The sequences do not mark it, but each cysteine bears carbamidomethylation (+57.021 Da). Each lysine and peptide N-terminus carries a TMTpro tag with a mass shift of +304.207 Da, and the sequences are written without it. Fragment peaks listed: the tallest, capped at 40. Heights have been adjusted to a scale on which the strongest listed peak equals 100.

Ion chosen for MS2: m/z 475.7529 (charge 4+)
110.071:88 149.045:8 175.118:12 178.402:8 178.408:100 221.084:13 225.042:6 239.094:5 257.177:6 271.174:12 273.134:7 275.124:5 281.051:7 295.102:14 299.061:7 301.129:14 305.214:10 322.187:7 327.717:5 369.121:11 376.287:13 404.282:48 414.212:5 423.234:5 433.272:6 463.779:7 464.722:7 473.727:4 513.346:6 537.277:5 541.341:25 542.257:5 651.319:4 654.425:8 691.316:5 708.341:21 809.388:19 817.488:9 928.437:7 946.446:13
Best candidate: VHIYHHTGNNTFR, very high, 99%
Formula: C79[13C]7H127N25[15N]2O22
Calculated mass: 1898.9825 Da
Precursor error: +0.0 ppm
Bonds covered: 12 of 12
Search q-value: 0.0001
Neutral mass: 1898.982 Da
Labelled peaks:
- y_1, 175.118
- y_2, 322.187
- y_3, 423.234
- y_4, 537.277
- y_5, 651.319
- y_6, 708.341
- y_7, 809.388
- y_8, 946.446
- y_8++, 473.727
- y_9++, 542.257
- b_1, 404.282
- b_2, 541.341
- b_2++, 271.174
- b_3, 654.425
- b_3++, 327.717
- b_4, 817.488
- y_6-NH3, 691.316
- y_8-H2O, 928.437
- y_8-H2O++, 464.722
- a_1, 376.287
- a_2, 513.346
- YH-CO internal, 273.134
- HH internal, 275.124
- YH internal, 301.129
- HIY internal, 414.212
- imm H, 110.071
- whole tag, 305.214

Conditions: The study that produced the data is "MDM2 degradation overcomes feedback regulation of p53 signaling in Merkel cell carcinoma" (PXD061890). Species sampled: Homo sapiens. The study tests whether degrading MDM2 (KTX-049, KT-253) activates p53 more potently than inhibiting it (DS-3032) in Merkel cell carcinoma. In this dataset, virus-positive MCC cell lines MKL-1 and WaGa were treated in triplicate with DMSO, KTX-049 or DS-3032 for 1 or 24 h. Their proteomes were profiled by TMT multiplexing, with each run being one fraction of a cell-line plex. The peptides come from proteins digested with trypsin. The fragmentation method was HCD, and the measurements were made on Orbitrap Fusion Lumos.